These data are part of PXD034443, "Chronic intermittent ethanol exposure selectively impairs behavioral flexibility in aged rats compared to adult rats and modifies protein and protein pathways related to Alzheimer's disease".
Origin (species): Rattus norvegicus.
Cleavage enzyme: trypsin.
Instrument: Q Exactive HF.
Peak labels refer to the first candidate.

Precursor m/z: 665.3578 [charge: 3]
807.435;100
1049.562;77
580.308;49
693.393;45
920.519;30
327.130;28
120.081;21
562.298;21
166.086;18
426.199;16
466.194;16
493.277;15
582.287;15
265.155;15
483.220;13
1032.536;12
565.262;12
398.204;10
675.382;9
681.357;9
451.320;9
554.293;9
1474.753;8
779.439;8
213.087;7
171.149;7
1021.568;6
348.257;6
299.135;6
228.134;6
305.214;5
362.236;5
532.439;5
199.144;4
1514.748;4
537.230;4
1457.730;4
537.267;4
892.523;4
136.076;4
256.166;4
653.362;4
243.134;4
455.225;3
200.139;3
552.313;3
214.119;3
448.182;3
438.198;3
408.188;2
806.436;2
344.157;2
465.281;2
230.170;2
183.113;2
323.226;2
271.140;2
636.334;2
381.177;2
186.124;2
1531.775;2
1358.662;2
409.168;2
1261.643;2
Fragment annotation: 166.086 y1 +F, 265.155 y2 +V, 362.236 b1 +[+304.2071]-G, 493.277 b2 +M, 580.308 b3 +S, 693.393 b4 +L, 807.435 b5 +N, 920.519 b6 +L, 1049.562 b7 +E, 1261.643 b9 +PD, 1474.753 b11 +NV, 1531.775 b12 +G, 562.298 b3-H2O, 675.382 b4-H2O, 1032.536 b7-NH3, 1358.662 b10-NH3, 1457.730 b11-NH3, 1514.748 b12-NH3, 465.281 a2, 552.313 a3, 779.439 a5, 892.523 a6, 1021.568 a7, 171.149 internal VV-CO, 186.124 internal NV-CO, 199.144 internal VV, 200.139 internal LN-CO, 213.087 internal PD, 214.119 internal NV, 228.134 internal LN, 243.134 internal LE, 256.166 internal VGV, 271.140 internal NVG, 327.130 internal PDN, 426.199 internal PDNV, 483.220 internal PDNVG, 582.287 internal PDNVGV, 120.081 Imm-F, 305.214 intact tag
Possible sequences:
1) [+304.2071]-GMSLNLEPDNVGVVVF	99%
Order not fixed by the main ion series: P8-D9, N10-V11